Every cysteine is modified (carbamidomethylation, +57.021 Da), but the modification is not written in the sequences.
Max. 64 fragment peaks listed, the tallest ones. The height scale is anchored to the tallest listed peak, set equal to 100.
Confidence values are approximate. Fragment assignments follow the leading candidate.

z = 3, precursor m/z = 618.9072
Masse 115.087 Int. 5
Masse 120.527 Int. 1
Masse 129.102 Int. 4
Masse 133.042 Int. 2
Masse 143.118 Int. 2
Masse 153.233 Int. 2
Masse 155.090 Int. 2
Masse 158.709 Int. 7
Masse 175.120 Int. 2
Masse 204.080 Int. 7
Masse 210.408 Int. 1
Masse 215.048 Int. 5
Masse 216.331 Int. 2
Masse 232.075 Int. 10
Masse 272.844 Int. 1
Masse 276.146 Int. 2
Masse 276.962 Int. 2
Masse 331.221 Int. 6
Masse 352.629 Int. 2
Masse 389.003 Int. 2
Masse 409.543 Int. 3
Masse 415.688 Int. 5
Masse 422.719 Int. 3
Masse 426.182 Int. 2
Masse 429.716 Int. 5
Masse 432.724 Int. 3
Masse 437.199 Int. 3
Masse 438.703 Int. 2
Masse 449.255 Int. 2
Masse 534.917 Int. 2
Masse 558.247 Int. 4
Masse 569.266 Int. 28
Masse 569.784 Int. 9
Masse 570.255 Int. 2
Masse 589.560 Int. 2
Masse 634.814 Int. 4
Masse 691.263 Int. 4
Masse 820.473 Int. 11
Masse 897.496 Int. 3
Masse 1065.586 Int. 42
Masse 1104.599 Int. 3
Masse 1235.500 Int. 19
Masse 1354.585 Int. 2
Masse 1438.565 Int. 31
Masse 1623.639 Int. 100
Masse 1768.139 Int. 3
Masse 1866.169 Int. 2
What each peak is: 175.120 [y1 +R], 331.221 [y2 +R], 415.688 [y6++], 691.263 [y10++], 1438.565 [y11 +G], 1623.639 [y13 +GQ], 232.075 [b2 +AC], 204.080 [a2], 133.042 [imm(C(cam))]
Sequence: ACGQGFCDECSHDRR [strong]
Mods: only the fixed ones; Calculated monoisotopic mass: 1853.6992 Da; Error: +0.3 ppm; Share of listed intensity explained: 46%; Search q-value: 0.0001; From protein: Zinc finger FYVE domain-containing protein 1 (ZFYVE1, Q9HBF4); Location: 739-753

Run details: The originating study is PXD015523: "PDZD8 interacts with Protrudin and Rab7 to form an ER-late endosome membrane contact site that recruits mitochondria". Origin (species): Homo sapiens. The sample: strain: HCT116; material: cells; treatment: DSP crosslinking; extract: immunoprecipitation, on-bead tryptic digest. The digest was prepared with trypsin. Tandem mass spectra were obtained on Q Exactive Plus. The peak lists were processed by MaxQuant, which moves fragments of known charge to their 1+ m/z.